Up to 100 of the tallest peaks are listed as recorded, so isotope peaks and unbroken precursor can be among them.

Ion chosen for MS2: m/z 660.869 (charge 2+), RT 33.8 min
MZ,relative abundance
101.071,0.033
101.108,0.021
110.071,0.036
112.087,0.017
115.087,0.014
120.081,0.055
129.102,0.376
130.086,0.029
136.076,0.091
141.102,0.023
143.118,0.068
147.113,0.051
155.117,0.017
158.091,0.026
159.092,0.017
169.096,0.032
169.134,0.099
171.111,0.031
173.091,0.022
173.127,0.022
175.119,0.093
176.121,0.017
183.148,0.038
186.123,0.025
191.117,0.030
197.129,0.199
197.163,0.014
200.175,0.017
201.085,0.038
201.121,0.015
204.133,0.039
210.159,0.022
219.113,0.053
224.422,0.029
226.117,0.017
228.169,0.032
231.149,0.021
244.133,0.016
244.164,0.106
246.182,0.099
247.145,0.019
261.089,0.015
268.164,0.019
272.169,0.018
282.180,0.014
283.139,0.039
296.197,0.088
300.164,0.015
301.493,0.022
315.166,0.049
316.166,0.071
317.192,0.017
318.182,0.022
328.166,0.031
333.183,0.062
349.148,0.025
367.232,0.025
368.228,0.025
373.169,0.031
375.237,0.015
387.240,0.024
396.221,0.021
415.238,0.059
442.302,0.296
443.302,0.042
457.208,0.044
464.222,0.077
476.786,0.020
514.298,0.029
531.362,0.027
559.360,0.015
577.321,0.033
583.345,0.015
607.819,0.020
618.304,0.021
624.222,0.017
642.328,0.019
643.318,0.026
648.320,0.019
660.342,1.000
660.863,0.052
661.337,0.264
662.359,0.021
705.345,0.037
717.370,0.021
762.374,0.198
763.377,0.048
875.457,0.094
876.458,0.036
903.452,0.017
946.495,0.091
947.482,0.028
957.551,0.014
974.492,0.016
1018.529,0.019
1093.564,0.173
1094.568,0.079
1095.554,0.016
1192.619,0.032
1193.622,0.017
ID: KVFALGGSVEASR (0.99)
Modified residues: none; Intensity explained: 26%; Cleavages seen: 9 of 12; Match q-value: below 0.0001; Observed mass: 1319.723 Da; Order not fixed by the main ion series: S8-E10, A11-S12
Peak labels: y(8) = 762.374, y(11) = 1093.564, y(9) = 875.457, y(1) = 175.119, y(10) = 946.495, y(11) 13C = 1094.568, y(3)-NH3 = 316.166, y(3) = 333.183, F immonium = 120.081, p^2 = 660.863, internal LGGS = 315.166, y(8) 13C = 763.377, y(7) = 705.345, y(9) 13C = 876.458, b(2) = 228.169, y(12) = 1192.619, y(8)-NH3^2 = 373.169, a(5) = 531.362, y(1)-NH3 = 158.091, internal VFA = 318.182, b(2)-H2O = 210.159, a(1) = 101.108, y(6) = 648.320, a(2) = 200.175, R-NH3 immonium = 112.087, y(1) 13C = 176.121, y(12) 13C = 1193.622, b(3) = 375.237, b(5) = 559.360
Likely also present: YGQAWVTTGDPK/2 at m/z 661.82, with y(1) = 147.113, y(2) = 244.164, b(3) = 349.148, y(6) = 618.304, y(7) = 717.370, y(8) = 903.452, y(9) = 974.492

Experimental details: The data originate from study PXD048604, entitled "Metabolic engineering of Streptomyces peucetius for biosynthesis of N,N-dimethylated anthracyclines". This sample is of Streptomyces peucetius subsp. caesius origin. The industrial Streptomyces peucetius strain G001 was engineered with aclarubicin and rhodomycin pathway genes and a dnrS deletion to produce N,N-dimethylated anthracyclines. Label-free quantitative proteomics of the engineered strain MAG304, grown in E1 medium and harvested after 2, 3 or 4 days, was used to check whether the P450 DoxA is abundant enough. Cleavage enzyme: trypsin. Instrument and fragmentation method: Q Exactive HF, HCD.